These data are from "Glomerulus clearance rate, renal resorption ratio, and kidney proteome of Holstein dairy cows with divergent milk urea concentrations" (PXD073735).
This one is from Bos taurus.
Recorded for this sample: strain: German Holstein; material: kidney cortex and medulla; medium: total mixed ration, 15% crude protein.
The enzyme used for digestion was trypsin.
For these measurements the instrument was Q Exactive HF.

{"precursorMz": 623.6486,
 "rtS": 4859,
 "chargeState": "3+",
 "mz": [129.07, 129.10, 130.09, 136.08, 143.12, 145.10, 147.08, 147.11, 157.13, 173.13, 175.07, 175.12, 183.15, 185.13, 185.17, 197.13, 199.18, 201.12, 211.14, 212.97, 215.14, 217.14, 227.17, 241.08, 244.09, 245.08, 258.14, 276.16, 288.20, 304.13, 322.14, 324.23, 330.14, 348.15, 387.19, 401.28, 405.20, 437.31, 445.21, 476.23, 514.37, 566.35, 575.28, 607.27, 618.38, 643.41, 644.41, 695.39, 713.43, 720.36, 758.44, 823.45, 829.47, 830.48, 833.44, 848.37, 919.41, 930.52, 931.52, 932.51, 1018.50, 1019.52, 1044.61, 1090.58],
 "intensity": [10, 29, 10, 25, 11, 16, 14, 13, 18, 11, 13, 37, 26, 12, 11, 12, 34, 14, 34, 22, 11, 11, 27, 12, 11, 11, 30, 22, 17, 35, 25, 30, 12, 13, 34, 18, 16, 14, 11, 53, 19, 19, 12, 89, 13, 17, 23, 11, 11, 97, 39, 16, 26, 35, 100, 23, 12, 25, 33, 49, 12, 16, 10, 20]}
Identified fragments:
129.07 → internal GA
129.10 → y1-H2O
130.09 → y1-NH3
147.08 → a2
147.11 → y1
175.07 → b2
197.13 → internal LT-H2O
199.18 → internal LI-CO
215.14 → internal LT
227.17 → internal LI
244.09 → internal DGA
258.14 → y2-H2O
276.16 → y2
304.13 → b3-H2O
322.14 → b3
387.19 → y3-H2O
405.20 → y3
476.23 → y4
607.27 → y5
720.36 → y6
833.44 → y7
848.37 → b9-H2O
919.41 → b10-H2O
932.51 → y8
1018.50 → b11-H2O
1090.58 → y10
Proposed sequence: SSFLTDGASAVLIMAEEK
Posterior probability: 99%
Not ruled out: none
PTMs: none
Calculated mass: 1867.9237 Da
Precursor error: +0.1 ppm
Matched intensity: 53%
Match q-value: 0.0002
Source protein: Trifunctional enzyme subunit beta, mitochondrial (HADHB, O46629)
Position in protein: 309-326
Species: Bos taurus
Observed mass: 1867.924 Da
Cleavage: one end was not made by the enzyme
Residues the ladder does not order: L4-A8, S9-A10